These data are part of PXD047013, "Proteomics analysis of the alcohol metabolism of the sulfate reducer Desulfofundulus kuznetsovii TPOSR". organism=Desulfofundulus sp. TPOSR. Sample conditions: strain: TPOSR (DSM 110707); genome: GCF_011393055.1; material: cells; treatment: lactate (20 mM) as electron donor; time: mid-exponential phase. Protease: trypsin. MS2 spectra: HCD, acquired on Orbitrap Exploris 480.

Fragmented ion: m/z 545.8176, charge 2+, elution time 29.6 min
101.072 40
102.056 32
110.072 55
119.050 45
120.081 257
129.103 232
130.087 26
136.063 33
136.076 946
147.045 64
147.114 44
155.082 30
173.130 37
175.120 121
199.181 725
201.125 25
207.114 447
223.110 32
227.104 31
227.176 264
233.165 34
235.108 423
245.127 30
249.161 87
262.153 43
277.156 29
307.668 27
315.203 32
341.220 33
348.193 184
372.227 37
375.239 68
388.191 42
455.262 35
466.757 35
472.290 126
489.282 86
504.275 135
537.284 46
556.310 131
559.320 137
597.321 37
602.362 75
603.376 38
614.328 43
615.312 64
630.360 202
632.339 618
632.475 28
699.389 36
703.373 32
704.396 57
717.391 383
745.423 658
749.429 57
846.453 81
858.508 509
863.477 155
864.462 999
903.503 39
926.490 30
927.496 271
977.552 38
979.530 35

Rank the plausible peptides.
LIFSASPLSR
Assignment confidence: 99%

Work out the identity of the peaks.
imm F: 120.08
y1: 175.12
a2: 199.18
b2: 227.18
y2-NH3: 245.13
y2: 262.15
internal IFS: 348.19
y3: 375.24
y4-NH3: 455.26
y4: 472.29
y9++: 489.28
y5: 559.32
y6: 630.36
y7-H2O: 699.39
y7: 717.39
y8-H2O: 846.45
y8: 864.46
y9: 977.55

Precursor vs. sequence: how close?
theoretical_mz=545.8164; error=+2.2 ppm.

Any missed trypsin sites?
None present.

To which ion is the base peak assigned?
m/z 864.462 is identified as y8, representing the last 8 residues (FSASPLSR), charge 1+.